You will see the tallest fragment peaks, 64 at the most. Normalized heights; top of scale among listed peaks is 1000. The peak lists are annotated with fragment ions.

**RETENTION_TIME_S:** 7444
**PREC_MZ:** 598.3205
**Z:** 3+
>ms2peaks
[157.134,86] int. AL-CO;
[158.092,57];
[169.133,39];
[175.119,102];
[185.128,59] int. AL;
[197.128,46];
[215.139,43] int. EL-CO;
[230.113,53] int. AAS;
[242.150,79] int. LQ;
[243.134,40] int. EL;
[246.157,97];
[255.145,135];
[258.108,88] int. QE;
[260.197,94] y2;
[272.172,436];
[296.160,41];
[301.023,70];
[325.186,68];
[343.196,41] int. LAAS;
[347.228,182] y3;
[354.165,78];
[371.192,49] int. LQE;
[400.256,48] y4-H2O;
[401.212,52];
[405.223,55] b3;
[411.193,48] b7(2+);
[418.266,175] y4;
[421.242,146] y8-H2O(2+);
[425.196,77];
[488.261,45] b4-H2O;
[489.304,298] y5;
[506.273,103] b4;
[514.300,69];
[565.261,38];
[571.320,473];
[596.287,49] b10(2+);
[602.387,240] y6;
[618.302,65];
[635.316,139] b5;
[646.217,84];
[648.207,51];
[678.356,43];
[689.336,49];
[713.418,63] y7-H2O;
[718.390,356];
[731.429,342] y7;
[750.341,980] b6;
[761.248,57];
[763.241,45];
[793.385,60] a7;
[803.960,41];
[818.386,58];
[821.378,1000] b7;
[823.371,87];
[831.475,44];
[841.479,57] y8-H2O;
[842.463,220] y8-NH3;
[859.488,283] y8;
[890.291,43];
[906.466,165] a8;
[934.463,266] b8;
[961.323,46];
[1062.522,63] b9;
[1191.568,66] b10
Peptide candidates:
- RTFTEDALQELAASIK (0.99)
Elemental formula: C78H129N21O27 | Calculated mass: 1791.9367 Da | Cleavages seen: 12 of 15 | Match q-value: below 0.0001 | Protein match: Chromosome partitioning protein parB (parB, Q5LWG0) | Protein positions: 53-68 | Species: Ruegeria pomeroyi | Observed mass: 1791.940 Da

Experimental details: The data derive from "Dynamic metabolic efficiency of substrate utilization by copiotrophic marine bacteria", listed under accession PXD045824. Species in the dataset: Alteromonas macleodii and Ruegeria pomeroyi DSS-3. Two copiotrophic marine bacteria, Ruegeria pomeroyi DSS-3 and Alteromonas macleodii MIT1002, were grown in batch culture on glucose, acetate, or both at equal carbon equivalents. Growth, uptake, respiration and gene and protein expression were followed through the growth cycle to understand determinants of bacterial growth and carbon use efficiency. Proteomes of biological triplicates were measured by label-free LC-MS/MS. The sample: strain: DSS-3; material: cells; medium: acetate. Proteolysis: trypsin. The instrument used was Orbitrap Fusion.